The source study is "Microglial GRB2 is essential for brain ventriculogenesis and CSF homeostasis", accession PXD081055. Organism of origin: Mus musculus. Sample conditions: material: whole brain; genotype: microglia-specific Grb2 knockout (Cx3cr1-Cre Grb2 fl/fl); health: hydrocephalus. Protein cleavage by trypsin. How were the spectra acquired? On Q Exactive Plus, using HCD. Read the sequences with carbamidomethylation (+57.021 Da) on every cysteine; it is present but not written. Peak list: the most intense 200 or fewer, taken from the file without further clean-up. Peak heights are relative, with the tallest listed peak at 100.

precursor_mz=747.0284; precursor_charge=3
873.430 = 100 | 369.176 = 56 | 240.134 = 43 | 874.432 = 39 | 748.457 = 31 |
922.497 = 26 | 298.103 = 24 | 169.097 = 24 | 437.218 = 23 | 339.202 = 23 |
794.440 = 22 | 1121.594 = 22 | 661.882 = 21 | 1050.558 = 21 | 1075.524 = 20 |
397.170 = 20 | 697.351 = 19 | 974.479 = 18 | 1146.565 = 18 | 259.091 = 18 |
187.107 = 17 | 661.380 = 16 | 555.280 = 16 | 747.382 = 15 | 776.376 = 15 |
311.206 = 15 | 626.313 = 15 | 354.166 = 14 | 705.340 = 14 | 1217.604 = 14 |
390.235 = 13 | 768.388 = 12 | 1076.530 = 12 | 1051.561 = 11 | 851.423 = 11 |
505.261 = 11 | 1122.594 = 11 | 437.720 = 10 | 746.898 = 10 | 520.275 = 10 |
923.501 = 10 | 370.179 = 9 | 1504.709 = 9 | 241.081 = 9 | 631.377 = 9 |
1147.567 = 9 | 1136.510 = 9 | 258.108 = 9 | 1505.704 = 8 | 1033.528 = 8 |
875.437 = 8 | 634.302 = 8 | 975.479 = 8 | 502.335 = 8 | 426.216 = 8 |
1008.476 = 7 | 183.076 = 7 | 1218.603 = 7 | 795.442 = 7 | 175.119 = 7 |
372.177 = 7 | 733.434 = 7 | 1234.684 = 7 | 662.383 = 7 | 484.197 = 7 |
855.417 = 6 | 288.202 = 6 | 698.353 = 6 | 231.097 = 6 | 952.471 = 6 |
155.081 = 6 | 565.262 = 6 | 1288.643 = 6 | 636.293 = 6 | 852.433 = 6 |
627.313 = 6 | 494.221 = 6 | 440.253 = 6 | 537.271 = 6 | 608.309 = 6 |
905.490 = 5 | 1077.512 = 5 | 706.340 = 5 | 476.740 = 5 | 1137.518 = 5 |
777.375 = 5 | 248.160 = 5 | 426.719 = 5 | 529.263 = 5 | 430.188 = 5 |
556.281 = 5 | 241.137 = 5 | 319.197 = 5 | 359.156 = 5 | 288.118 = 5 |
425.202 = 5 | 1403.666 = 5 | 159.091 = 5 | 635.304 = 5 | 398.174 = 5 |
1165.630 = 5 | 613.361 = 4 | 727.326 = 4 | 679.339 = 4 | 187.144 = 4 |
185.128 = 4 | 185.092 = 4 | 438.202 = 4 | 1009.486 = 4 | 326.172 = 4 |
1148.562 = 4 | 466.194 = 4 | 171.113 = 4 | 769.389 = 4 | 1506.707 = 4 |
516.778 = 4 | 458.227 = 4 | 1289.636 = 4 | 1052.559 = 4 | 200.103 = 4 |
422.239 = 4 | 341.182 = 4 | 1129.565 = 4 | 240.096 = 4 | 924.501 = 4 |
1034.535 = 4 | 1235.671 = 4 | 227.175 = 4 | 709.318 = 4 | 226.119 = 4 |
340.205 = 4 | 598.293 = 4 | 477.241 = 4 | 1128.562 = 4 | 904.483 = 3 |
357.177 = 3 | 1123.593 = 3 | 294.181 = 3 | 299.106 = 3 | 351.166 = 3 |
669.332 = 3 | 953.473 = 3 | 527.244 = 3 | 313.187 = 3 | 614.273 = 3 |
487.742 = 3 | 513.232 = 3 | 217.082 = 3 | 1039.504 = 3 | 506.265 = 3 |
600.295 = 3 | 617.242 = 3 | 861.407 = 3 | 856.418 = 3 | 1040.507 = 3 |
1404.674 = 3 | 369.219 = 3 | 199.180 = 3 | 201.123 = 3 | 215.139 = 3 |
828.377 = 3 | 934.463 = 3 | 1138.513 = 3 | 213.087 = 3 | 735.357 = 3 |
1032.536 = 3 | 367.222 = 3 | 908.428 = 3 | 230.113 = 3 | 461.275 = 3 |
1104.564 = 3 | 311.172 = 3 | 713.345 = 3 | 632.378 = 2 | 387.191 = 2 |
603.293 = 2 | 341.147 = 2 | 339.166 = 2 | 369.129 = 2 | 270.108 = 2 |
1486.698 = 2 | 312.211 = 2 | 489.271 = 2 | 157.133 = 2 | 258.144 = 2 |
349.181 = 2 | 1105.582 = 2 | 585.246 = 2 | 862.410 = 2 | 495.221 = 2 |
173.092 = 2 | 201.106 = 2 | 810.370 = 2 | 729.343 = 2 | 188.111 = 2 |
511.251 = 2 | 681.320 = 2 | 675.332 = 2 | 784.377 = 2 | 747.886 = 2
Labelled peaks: y2 +TK (248.16), y3 +A (319.20), y4 +A (390.24), y5 +D (505.26), y6 +E (634.30), y7 +A (705.34), y8 +A (776.38), y9 +P (873.43), y9(2+) (437.22), y10 +T (974.48), y10(2+) (487.74), y11 +T (1075.52), y12 +A (1146.57), y13 +A (1217.60), y14 +A (1288.64), y15 +D (1403.67), y16 +T (1504.71), b2 +(pyro)-QA (183.08), b3 +D (298.10), b4 +V (397.17), b5 +P (494.22), b6 +A (565.26), b7 +A (636.29), y4-17(2+) (187.11), y9-18 (855.42), y11-18(2+) (529.26), y12-18 (1128.56), y13-18(2+) (600.30), y16-18 (1486.70), a2 (155.08), a3 (270.11), a4 (369.18), PAA internal (240.13), DAA internal (258.11), TDA internal (288.12), VPAA internal (339.20), TPAA internal (341.18), TDAA internal (359.16), PAAVT internal (440.25), PAAVTD internal (555.28), PAA internal isotope (241.14), b3 isotope (299.11), VPAA internal isotope (340.21), a4 isotope (370.18), b4 isotope (398.17), y9(2+) isotope (437.72), b5 isotope (495.22), y5 isotope (506.27), PAAVTD internal isotope (556.28), y6 isotope (635.30), y7 isotope (706.34), y8 isotope (777.38), y9-18 isotope (856.42), y9 isotope (874.43), y9 2nd isotope (875.44), y10 isotope (975.48), y11 isotope (1076.53), y12-18 isotope (1129.57), y12 isotope (1147.57), y12 2nd isotope (1148.56), y13 isotope (1218.60), y14 isotope (1289.64), y15 isotope (1404.67), y16 isotope (1505.70), y16 2nd isotope (1506.71)
Likeliest peptide: (pyro)-QADVPAAVTDAAATTPAAEDAATK, 99%
Chemical formula: C94H151N25O38
Calculated mass: 2238.0652 Da
Source protein: Neuromodulin (Gap43, P06837)
Location: 158-181
Neutral mass: 2238.063 Da
Residues whose order the peaks leave open: Q1-A2, T23-K24
Probably co-isolated: EELAQQYETILR, charge 2, m/z 746.89; its peaks: y1 (175.12), b2 (259.09), y2 (288.20), b3 (372.18), y4 (502.34), y5 (631.38), y6 (794.44), y7 (922.50), y8 (1050.56), y9 (1121.59), y10 (1234.68)